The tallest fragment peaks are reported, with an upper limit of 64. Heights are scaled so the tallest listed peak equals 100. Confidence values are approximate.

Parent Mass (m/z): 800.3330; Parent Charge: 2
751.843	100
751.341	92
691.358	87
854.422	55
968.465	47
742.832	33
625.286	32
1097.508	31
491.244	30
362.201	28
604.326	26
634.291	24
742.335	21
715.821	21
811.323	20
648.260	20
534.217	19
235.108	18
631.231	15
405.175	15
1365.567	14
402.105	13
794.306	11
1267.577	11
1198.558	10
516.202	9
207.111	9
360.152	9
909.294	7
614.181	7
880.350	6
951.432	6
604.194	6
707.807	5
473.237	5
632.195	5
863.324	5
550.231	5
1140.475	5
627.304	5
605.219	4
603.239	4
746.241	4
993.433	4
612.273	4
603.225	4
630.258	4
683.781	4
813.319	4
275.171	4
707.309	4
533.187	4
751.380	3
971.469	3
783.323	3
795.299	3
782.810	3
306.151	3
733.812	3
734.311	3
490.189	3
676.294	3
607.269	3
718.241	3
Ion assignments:
m/z 275.17: y2
m/z 362.20: y3
m/z 491.24: y4
m/z 604.33: y5
m/z 691.36: y6
m/z 854.42: y7
m/z 968.47: y8
m/z 1097.51: y9
m/z 1198.56: y10
m/z 1365.57: y11
m/z 235.11: b2
m/z 402.11: b3
m/z 632.20: b5
m/z 746.24: b6
m/z 909.29: b7
m/z 473.24: y4-H2O
m/z 951.43: y8-NH3
m/z 1267.58: y11-H3PO4
m/z 634.29: y11-H3PO4^2+
m/z 715.82: y12-H3PO4^2+
m/z 405.18: b4-H3PO4
m/z 534.22: b5-H3PO4
m/z 614.18: b5-H2O
m/z 648.26: b6-H3PO4
m/z 811.32: b7-H3PO4
m/z 1140.48: b10-H3PO4
m/z 207.11: a2
m/z 718.24: a6
m/z 751.34: precursor-H3PO4^2+
m/z 751.84: precursor-H3PO4^2+ M+1
Sequence: AYS(+79.97)TENYSLESQK
Confidence: 0.99
Next best: n/a
Monoisotopic mass: 1598.6501 Da
Error: +0.8 ppm
Explained intensity: 76%
Bonds covered: 10 of 12

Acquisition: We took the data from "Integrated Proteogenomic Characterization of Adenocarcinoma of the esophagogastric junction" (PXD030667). The sample comes from Homo sapiens. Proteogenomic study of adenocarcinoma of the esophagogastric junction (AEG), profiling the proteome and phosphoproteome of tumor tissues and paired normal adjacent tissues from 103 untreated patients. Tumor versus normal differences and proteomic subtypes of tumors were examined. enzyme=trypsin. MS/MS acquired on autoflex.